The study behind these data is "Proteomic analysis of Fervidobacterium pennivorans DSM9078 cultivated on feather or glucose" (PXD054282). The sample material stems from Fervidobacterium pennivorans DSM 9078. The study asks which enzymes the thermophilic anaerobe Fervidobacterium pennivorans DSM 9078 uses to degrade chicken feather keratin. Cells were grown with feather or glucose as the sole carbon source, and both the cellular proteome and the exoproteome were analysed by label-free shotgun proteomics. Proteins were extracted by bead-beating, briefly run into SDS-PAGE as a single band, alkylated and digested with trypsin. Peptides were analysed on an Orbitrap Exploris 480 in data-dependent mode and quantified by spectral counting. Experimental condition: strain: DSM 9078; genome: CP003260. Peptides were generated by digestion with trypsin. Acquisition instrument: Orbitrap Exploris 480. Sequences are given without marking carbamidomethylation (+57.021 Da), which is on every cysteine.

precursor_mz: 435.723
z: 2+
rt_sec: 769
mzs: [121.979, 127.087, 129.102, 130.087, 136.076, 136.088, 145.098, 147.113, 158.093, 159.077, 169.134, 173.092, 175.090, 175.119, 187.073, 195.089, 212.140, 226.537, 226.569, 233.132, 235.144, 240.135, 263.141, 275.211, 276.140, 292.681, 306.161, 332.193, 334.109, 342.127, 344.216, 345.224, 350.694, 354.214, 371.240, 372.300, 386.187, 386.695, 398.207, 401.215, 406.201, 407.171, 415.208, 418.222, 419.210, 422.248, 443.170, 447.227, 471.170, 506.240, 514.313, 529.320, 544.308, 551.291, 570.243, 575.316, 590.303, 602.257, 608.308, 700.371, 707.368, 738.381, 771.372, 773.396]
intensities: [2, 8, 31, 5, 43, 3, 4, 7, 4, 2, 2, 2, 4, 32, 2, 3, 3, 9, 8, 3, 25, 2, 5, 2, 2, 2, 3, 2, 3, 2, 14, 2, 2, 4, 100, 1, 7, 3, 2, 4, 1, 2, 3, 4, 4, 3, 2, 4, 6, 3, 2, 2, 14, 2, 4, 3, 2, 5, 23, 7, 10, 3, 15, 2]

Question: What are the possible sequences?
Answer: VYGEM[Oxidation]KK, very strong, 99%

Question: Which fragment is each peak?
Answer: 129.102 (y1-H2O), 130.087 (y1-NH3), 136.076 (Y immonium), 147.113 (y1), 235.144 (a2), 263.141 (b2), 275.211 (y2), 334.109 (internal-GEM[Oxidation]), 386.187 (y6(2+)), 422.248 (y3), 544.308 (y5-CH4SO), 551.291 (y4), 590.303 (y5-H2O), 608.308 (y5), 771.372 (y6)

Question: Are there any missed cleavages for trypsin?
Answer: The number of missed sites is 1: after K6.

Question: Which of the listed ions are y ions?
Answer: y1, y2, y3, y4, y5 and y6.

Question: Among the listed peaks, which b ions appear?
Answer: b2.

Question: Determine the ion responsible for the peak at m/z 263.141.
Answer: That peak, m/z 263.141, is b2: the first 2 residues (VY), charge 1+.